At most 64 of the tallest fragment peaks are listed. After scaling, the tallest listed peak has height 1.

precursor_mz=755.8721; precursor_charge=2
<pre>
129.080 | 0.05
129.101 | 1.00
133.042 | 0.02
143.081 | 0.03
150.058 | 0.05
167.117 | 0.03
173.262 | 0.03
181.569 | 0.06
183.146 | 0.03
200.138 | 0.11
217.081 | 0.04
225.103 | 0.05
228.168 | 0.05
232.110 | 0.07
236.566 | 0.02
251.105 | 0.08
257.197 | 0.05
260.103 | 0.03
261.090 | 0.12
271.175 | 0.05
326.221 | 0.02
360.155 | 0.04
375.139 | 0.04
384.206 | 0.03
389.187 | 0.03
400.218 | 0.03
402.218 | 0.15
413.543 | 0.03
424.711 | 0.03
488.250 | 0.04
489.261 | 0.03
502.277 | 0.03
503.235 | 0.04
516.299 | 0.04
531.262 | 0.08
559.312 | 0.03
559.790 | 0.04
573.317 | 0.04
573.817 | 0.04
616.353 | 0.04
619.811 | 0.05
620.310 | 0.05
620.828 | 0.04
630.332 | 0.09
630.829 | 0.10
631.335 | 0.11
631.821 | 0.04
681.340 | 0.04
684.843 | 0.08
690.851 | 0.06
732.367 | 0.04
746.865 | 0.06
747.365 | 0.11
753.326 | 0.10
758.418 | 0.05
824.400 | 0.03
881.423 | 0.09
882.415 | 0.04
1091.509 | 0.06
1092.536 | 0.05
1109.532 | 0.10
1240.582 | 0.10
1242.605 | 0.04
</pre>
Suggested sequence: AAKMEVKKC(+57.02)VDTM
Probability correct: 0.99
Backbone bonds with an ion: 9 of 12 | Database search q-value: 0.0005 | Protein match: Secretoglobin family 1D member 1 (SCGB1D1, O95968) | Neutral mass: 1509.730 Da
Annotated peaks:
| m/z | ion |
|---|---|
| 133.042 | C(cam) immonium |
| 143.081 | b(2) |
| 150.058 | y(1) |
| 251.105 | y(2) |
| 271.175 | b(3) |
| 384.206 | b(4)-18 |
| 389.187 | internal-KME |
| 402.218 | b(4) |
| 488.250 | internal-KMEV |
| 516.299 | internal-VKKC(+57.02) |
| 531.262 | b(5) |
| 573.317 | b(10)^2+ |
| 573.817 | b(10)^2+ 13C |
| 630.332 | b(6) |
| 630.829 | b(11)^2+ |
| 631.335 | b(11)^2+ 13C |
| 681.340 | b(12)^2+ |
| 684.843 | y(11)^2+ |
| 746.865 | precursor-18^2+ |
| 747.365 | precursor-17^2+ |
| 753.326 | y(6) |
| 758.418 | b(7) |
| 881.423 | y(7) |
| 1091.509 | y(9)-18 |
| 1109.532 | y(9) |
| 1240.582 | y(10) |

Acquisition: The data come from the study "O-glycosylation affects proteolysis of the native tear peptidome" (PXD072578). The sample was obtained from Homo sapiens. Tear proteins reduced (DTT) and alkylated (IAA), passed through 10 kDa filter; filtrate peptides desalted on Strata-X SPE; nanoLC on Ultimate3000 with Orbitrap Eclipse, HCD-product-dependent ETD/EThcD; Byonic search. Experimental condition: material: tear fluid; extract: endogenous peptides (10 kDa filtrate). A protease was not used on the sample before the peptides were measured. Instrument: Orbitrap Eclipse, HCD.